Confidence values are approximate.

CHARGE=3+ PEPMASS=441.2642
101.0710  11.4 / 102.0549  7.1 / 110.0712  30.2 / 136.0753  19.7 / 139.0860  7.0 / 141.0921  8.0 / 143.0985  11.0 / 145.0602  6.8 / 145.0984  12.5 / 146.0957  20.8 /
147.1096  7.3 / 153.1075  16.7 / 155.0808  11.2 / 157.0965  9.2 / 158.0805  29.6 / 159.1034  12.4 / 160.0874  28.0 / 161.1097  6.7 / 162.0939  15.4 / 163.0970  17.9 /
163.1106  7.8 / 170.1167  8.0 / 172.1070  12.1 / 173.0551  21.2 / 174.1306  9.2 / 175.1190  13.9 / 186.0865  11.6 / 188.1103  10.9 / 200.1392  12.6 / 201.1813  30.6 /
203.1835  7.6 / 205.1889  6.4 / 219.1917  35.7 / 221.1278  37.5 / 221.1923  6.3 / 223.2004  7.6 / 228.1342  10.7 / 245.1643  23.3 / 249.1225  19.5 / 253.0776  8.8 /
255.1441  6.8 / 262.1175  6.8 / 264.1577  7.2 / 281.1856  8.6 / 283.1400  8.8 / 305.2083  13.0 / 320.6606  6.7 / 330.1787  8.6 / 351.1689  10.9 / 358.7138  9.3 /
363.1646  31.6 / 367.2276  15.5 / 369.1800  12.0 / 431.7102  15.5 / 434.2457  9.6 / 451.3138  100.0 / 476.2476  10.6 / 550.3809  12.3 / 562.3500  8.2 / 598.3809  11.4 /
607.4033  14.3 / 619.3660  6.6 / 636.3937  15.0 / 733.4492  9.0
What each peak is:
* 101.07 = imm. Q
* 221.13 = a2
* 249.12 = b2
* 283.14 = PGQ internal
* 305.21 = whole tag
* 358.71 = y4-NH3^2
* 363.16 = b3
* 367.23 = y4^2
* 451.31 = y1
* 476.25 = b4
* 562.35 = y2-NH3
* 619.37 = y3-NH3
* 636.39 = y3
* 733.45 = y4
Proposed sequence: TFNLLPGQK[iTRAQ8plex]
Conf.: 0.99
Modifications: an iTRAQ 8-plex tag on K9 | Formula: C54[13C]7H100N15[15N]O16 | Calculated monoisotopic mass: 1320.7708 Da | Matched intensity: 31% | Backbone bonds with an ion: 6 of 8 | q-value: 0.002 | Protein match: Talin-1 (C7M84_017128, A0A423SL60) | Residues: 916-924 | Measured neutral mass: 1320.771 Da | Order not fixed by the main ion series: T1-F2, G7-Q8

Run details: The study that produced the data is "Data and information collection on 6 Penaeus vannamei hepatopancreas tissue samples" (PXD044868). Taxon: Penaeus vannamei. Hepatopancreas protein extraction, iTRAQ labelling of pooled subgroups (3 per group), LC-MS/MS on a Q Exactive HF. Recorded for this sample: material: hepatopancreas; treatment: white spot syndrome virus infection; time: 12 h post infection. The protease here was trypsin. For these measurements the instrument was Q Exactive HF.